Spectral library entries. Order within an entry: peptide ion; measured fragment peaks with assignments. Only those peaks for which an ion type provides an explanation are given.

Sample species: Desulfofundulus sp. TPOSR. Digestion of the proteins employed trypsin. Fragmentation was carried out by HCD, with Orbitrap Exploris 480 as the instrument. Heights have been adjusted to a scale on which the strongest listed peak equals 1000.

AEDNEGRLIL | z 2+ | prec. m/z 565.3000
102.056  254 (imm. E)
132.103  201 (y1)
173.093  765 (a2)
201.088  638 (b2)
227.067  100 (internal ED-H2O)
244.095  98 (internal NE)
245.079  60 (internal ED)
245.189  66 (y2)
316.117  112 (b3)
378.155  88 (b7-NH3^2+)
386.668  134 (b7^2+)
443.211  115 (b8^2+)
571.396  592 (y5)
700.442  226 (y6)
772.326  243 (b7)
814.494  352 (y7)
857.418  164 (a8)
885.407  525 (b8)
911.496  315 (y8-H2O)
929.509  1000 (y8)
970.505  70 (a9)
998.498  126 (b9)
Match confidence: secure, 99%

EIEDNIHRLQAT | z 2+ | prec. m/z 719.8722
102.056  218 (a1)
110.072  183 (imm. H)
215.140  924 (a2)
225.126  220 (b2-H2O)
242.151  108 (internal LQ)
243.137  239 (b2)
245.079  115 (internal ED)
301.155  102 (y3-H2O)
359.122  121 (internal EDN)
476.769  140 (y8^2+)
495.247  169 (b8-H2O^2+)
504.257  204 (b8^2+)
551.793  141 (b9-H2O^2+)
552.287  148 (b9-NH3^2+)
560.799  258 (b9^2+)
588.351  590 (y5)
598.812  215 (y10^2+)
601.253  126 (b5)
615.814  362 (b10-H2O^2+)
616.316  448 (b10-NH3^2+)
624.825  422 (b10^2+)
651.838  103 (b11-NH3^2+)
660.345  303 (b11^2+)
696.326  106 (b6-H2O)
710.867  654 (precursor-H2O^2+)
711.371  952 (precursor-NH3^2+)
725.407  1000 (y6)
838.485  266 (y7)
952.533  319 (y8)
1007.485  143 (b8)
1067.564  350 (y9)
1179.601  106 (y10-NH3)
1196.614  429 (y10)
Match confidence: secure, 99%

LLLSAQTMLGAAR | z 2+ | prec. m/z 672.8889
101.072  191 (imm. Q)
175.119  390 (y1)
199.181  623 (a2)
227.176  678 (b2)
242.152  219 (internal LGA)
374.214  194 (y4)
618.339  199 (y6)
719.389  423 (y7)
847.451  389 (y8)
918.484  423 (y9)
1005.518  1000 (y10)
1118.605  565 (y11)
Match confidence: secure, 99%

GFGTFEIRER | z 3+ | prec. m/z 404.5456
112.087  13 (imm. R-NH3)
120.081  585 (imm. F)
131.082  23 (internal GT-CO)
159.078  22 (internal GT)
175.120  77 (y1)
177.103  519 (a2)
205.098  57 (b2)
221.129  18 (internal TF-CO)
249.125  16 (internal TF)
277.120  19 (internal FE)
287.178  90 (y4^2+)
304.163  16 (y2)
351.701  13 (y5^2+)
398.541  33 (precursor-H2O^3+)
416.722  14 (y6-NH3^2+)
425.234  76 (y6^2+)
443.238  31 (y3-NH3)
475.758  97 (y7^2+)
495.264  200 (y8-H2O^2+)
504.269  1000 (y8^2+)
556.323  58 (y4-NH3)
685.365  67 (y5-NH3)
702.394  13 (y5)
832.435  54 (y6-NH3)
Match confidence: secure, 99%